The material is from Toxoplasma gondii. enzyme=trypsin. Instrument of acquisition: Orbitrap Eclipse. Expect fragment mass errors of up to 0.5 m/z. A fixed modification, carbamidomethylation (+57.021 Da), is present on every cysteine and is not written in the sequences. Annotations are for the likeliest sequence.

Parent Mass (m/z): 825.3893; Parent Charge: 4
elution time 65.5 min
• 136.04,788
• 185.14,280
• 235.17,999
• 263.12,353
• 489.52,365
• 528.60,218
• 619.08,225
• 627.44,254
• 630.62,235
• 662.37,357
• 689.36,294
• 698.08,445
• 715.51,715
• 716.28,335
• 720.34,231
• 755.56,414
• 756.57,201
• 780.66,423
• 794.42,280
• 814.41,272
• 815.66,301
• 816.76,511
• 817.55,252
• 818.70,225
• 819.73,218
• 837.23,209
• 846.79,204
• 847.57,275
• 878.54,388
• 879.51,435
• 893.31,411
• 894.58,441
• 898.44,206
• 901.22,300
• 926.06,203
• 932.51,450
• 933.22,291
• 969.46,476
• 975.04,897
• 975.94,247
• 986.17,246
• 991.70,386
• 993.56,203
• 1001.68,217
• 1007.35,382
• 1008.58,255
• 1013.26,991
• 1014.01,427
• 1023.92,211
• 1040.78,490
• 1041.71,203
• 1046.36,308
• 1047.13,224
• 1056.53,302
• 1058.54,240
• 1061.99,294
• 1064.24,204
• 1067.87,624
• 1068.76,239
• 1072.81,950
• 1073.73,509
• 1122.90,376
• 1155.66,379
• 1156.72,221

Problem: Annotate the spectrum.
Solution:
ion	m/z
a2	235.17
y26+++	1013.26
y18++	1072.81
Y immonium	136.04
y18+++	715.51
y24+++	932.51
y13++	780.66
y7	878.54
b10	1155.66
b2	263.12
b9	1056.53
y15++	901.22
y10++	630.62
b10 isotope	1156.72
y17++	1023.92
y14++ or y21+++	837.23
y8	993.56

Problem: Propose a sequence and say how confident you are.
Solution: VYNQGVEHEVPVM[Oxidation]QINADHEDFDVEQIK [secure]

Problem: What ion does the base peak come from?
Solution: The peak at m/z 235.17 belongs to a2, i.e. the first 2 residues (VY), charge 1+, minus CO.

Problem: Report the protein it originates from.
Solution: Alveolin domain containing intermediate filament IMC6 (IMC6, S8F8Q1), residues 160 to 187.

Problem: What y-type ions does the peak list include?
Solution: y7, y8, y10, y13, y15, y17, y18, y24 and y26.

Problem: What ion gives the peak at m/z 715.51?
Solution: For m/z 715.51, the assignment is y18+++: the last 18 residues (PVMQINADHEDFDVEQIK), charge 3+.